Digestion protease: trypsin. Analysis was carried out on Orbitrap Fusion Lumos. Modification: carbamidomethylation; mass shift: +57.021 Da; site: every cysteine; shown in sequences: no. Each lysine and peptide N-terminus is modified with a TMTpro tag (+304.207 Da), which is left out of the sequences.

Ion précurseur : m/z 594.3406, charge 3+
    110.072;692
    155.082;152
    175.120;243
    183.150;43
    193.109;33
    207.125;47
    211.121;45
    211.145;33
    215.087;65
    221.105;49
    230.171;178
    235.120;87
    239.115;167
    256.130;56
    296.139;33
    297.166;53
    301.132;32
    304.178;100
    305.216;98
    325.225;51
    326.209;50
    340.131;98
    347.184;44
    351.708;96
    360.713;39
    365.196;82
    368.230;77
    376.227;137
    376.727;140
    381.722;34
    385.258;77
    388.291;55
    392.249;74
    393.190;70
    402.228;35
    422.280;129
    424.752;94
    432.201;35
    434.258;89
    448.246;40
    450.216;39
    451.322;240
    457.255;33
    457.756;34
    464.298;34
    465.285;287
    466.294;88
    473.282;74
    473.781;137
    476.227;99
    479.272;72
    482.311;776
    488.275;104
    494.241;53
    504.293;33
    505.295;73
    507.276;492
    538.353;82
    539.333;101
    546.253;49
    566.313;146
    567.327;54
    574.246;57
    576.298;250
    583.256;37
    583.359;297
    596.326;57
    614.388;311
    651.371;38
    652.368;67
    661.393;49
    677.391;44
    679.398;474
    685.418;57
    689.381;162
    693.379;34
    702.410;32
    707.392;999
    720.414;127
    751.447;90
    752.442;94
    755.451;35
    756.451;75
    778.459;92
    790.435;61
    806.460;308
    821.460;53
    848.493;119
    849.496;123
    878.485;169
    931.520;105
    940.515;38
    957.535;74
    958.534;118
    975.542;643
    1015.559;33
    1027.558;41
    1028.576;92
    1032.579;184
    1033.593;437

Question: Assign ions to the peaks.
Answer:
- 175.120: y1 +R
- 385.258: y3 +PI
- 482.311: y4 +P
- 583.359: y5 +T
- 720.414: y6 +H
- 360.713: y6++
- 821.460: y7 +T
- 878.485: y8 +G
- 975.542: y9 +P
- 488.275: y9++
- 392.249: b1 +S
- 507.276: b2 +D
- 707.392: b4 +SL
- 806.460: b5 +V
- 368.230: y3-NH3
- 464.298: y4-H2O
- 465.285: y4-NH3
- 702.410: y6-H2O
- 351.708: y6-H2O++
- 402.228: y7-H2O++
- 957.535: y9-H2O
- 576.298: b3-H2O
- 689.381: b4-H2O
- 566.313: a3
- 679.398: a4
- 155.082: int(PG)
- 183.150: int(PI-CO)
- 211.121: int(TH-CO)
- 211.145: int(PI)
- 221.105: int(TH-H2O)
- 239.115: int(TH)
- 256.130: int(PGT)
- 296.139: int(GTH)
- 393.190: int(PGTH)
- 494.241: int(PGTHT)
- 110.072: imm H
- 305.216: intact tag

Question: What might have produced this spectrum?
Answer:
#1 SDSLVPGTHTPPIR (0.90)

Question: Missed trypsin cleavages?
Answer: There are none.

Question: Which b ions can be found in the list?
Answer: b1, b2, b4 and b5.

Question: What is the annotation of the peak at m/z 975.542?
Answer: It is y9 at m/z 975.542: the last 9 residues (PGTHTPPIR), charge 1+.

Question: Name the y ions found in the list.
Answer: y1, y3, y4, y5, y6, y7, y8 and y9.